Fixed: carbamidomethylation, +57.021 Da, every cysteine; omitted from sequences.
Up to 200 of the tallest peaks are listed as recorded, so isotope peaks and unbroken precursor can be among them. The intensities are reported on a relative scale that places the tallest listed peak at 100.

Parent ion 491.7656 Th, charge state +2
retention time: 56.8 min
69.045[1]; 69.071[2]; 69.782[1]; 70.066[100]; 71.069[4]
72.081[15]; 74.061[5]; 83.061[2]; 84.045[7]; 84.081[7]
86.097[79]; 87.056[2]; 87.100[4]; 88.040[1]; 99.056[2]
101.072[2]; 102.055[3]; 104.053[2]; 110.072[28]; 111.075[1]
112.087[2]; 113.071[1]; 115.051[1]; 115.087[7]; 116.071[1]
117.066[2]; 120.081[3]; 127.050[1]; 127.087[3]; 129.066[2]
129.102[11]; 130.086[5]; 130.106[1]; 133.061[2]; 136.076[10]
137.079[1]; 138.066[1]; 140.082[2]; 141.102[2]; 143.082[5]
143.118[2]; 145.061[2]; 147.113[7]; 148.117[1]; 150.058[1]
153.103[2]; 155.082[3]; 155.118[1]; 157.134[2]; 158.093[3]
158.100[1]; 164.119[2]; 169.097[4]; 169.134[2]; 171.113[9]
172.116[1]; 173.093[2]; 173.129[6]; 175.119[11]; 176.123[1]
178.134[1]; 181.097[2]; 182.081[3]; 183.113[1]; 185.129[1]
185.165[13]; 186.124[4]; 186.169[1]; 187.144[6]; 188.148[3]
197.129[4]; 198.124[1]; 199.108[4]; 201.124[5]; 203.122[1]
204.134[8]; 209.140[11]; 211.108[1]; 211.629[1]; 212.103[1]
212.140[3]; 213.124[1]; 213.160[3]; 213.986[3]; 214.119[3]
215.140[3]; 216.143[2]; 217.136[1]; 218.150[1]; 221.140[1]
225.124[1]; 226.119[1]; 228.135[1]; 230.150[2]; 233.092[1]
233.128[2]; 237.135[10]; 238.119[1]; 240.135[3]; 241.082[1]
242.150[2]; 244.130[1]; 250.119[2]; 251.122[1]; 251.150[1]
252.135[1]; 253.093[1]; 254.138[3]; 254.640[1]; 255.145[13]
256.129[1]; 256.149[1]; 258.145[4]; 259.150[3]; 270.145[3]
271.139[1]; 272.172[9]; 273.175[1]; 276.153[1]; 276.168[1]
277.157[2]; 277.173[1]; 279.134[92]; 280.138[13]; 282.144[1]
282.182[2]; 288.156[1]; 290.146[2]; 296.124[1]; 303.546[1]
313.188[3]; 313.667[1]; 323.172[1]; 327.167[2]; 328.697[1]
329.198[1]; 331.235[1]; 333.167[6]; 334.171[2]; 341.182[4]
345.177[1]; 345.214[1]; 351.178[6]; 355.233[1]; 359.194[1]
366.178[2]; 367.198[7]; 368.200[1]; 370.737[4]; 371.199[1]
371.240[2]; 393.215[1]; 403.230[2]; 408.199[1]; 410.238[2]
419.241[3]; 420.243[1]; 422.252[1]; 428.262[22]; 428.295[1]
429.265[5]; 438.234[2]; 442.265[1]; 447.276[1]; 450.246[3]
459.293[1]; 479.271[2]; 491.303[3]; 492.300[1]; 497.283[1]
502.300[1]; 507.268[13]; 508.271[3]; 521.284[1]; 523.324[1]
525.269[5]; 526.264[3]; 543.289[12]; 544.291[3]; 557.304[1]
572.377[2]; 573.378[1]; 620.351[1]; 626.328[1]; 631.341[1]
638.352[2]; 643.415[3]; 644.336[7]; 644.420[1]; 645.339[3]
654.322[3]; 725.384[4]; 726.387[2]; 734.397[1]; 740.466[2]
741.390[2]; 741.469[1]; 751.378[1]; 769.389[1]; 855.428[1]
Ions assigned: 147.113 y1, 204.134 y2, 367.198 y3, 438.234 y4, 525.269 y5, 638.352 y6, 725.384 y7, 145.061 b2, 258.145 b3, 345.177 b4, 129.102 y1-18, 130.086 y1-17, 186.124 y2-18, 127.050 b2-18, 240.135 b3-18, 327.167 b4-18, 117.066 a2, 230.150 a3, 84.081 immonium K-17, 86.097 immonium L/I, 136.076 immonium Y, 87.100 immonium L/I M+1, 130.106 y1-18 M+1, 137.079 immonium Y M+1, 148.117 y1 M+1, 368.200 y3 M+1, 726.387 y7 M+1
Likeliest peptide: GSISLSAYGK [0.99]
Monoisotopic mass: 981.5131 Da; Error: +3.6 ppm; Bonds covered: 8 of 9; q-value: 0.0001; Protein's organism: Staphylococcus aureus; Neutral mass: 981.517 Da

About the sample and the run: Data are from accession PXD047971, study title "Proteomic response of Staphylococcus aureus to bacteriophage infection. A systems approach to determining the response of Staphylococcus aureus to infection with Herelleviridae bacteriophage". The sample is from Staphylococcus aureus. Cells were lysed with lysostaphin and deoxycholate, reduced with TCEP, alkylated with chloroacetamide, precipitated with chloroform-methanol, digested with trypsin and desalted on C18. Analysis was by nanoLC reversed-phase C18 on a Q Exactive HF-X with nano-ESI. The sample: strain: SA191REV (sequence type 239); material: cells; medium: LB. Proteins were proteolysed with trypsin.